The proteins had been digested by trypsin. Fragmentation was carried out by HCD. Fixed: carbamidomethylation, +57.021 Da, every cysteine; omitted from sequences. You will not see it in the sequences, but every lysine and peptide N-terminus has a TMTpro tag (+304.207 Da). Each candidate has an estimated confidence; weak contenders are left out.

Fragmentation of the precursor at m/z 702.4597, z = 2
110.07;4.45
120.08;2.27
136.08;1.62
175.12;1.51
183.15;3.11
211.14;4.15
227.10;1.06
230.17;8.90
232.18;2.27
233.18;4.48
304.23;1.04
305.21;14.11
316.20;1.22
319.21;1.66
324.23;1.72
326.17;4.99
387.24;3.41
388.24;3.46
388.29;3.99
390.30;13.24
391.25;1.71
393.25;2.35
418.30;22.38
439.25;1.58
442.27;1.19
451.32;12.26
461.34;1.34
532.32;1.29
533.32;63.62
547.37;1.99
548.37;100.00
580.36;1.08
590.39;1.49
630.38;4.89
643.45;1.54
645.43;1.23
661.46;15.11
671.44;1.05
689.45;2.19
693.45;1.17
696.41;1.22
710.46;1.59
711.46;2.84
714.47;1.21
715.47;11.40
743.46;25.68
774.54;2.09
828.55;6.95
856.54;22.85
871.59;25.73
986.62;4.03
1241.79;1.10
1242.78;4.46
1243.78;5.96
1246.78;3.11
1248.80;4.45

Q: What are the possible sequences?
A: IDPLLPK
Match probability: 0.99

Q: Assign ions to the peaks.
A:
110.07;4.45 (?)
120.08;2.27 (?)
136.08;1.62 (?)
175.12;1.51 (?)
183.15;3.11 (PL-CO internal)
211.14;4.15 (PL internal)
227.10;1.06 (?)
230.17;8.90 (?)
232.18;2.27 (?)
233.18;4.48 (?)
304.23;1.04 (?)
305.21;14.11 (whole tag)
316.20;1.22 (?)
319.21;1.66 (?)
324.23;1.72 (PLL internal)
326.17;4.99 (DPL internal)
387.24;3.41 (?)
388.24;3.46 (?)
388.29;3.99 (?)
390.30;13.24 (a1+)
391.25;1.71 (?)
393.25;2.35 (?)
418.30;22.38 (b1+)
439.25;1.58 (DPLL internal)
442.27;1.19 (?)
451.32;12.26 (y1+)
461.34;1.34 (?)
532.32;1.29 (?)
533.32;63.62 (b2+)
547.37;1.99 (?)
548.37;100.00 (y2+)
580.36;1.08 (?)
590.39;1.49 (?)
630.38;4.89 (b3+)
643.45;1.54 (y3-H2O+)
645.43;1.23 (?)
661.46;15.11 (y3+)
671.44;1.05 (?)
689.45;2.19 (?)
693.45;1.17 (prec-H2O++)
696.41;1.22 (?)
710.46;1.59 (?)
711.46;2.84 (?)
714.47;1.21 (?)
715.47;11.40 (a4+)
743.46;25.68 (b4+)
774.54;2.09 (y4+)
828.55;6.95 (a5+)
856.54;22.85 (b5+)
871.59;25.73 (y5+)
986.62;4.03 (y6+)
1241.79;1.10 (?)
1242.78;4.46 (?)
1243.78;5.96 (?)
1246.78;3.11 (?)
1248.80;4.45 (?)

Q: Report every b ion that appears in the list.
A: b1, b2, b3, b4 and b5.

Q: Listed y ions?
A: y1, y2, y3, y4, y5 and y6.